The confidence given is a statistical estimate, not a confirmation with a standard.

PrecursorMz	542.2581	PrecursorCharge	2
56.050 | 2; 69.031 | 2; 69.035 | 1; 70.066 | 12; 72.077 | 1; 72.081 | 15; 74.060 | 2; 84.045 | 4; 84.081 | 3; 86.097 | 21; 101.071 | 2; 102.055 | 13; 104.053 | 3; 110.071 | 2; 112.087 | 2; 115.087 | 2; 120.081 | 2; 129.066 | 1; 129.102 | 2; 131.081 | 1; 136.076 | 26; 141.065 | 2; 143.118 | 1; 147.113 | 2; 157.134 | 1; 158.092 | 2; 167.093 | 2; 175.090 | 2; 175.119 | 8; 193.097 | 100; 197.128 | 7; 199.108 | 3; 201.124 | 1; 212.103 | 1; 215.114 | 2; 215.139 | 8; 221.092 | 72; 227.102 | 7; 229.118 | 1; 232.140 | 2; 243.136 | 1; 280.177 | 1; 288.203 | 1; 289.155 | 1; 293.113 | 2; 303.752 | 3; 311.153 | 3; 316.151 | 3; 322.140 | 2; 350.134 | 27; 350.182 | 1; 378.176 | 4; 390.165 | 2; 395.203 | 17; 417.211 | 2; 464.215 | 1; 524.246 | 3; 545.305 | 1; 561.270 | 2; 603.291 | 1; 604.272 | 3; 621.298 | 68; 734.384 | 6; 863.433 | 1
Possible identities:
  GYEIPEYGR - confident, 99%
Chemical formula: C49H70N12O16
Precursor mass error: -1.5 ppm
Explained intensity: 84%
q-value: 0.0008
Source protein: DNA gyrase subunit A (gyrA, A0A3F3H0R1)
Order not shown by the fragments: G1-Y2
Assigned peaks: 70.066: immonium P; 84.045: immonium E-H2O; 86.097: immonium L/I; 102.055: immonium E; 112.087: immonium R-NH3; 136.076: immonium Y; 158.092: y1-NH3; 175.119: y1; 193.097: a2; 199.108: internal-PE-CO; 215.114: y2-NH3; 215.139: internal-EI-CO; 221.092: b2; 227.102: internal-PE; 232.140: y2; 243.136: internal-EI; 293.113: internal-YE; 311.153: y5++; 322.140: a3; 350.134: b3; 378.176: y3-NH3; 390.165: internal-PEY; 395.203: y3; 524.246: y4; 603.291: y5-H2O; 604.272: y5-NH3; 621.298: y5; 734.384: y6; 863.433: y7

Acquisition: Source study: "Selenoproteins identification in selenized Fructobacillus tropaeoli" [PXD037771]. The sample is from Fructobacillus tropaeoli. Proteins were subjected to digestion with trypsin. MS/MS on Q Exactive HF, fragmentation by HCD.